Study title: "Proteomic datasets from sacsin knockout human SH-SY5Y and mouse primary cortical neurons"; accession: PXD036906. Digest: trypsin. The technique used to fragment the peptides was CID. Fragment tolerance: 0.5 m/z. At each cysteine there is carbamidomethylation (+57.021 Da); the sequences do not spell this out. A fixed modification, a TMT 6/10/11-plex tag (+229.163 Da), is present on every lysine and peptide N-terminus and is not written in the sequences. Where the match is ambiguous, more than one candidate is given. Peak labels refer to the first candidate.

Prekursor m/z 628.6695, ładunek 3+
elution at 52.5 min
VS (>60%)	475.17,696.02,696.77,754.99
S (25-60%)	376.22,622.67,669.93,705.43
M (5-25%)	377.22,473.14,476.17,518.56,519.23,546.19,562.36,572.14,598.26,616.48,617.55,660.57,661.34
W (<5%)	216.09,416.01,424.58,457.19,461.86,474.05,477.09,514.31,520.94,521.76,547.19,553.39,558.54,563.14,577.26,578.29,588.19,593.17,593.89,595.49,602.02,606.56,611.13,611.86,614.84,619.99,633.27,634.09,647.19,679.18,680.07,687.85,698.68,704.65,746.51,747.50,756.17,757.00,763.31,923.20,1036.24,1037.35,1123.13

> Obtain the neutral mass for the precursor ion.
1882.987 Da = 3 × (m/z − 1.00728).

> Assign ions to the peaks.
ion	m/z
y1+	376.22
y2+	475.17
y3+	546.19
y4+	633.27
y6++	424.58
b5+	923.20
b6+	1036.24
b6++	518.56
b7++	562.36
b9++	669.93
b10++	705.43
b11++	754.99
b10-H2O++	696.02
precursor-H2O+++	622.67
y1+ isotope	377.22
y2+ isotope	476.17
y3+ isotope	547.19

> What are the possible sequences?
QFEECISQSAVK (prob. 99%)

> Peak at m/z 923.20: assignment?
The peak at m/z 923.20 is b5+: the first 5 residues (QFEEC), charge 1+.

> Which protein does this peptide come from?
Mitofusin-2 (Mfn2, Q80U63), residues 344 to 355.

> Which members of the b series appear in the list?
b5, b6, b7, b9, b10 and b11.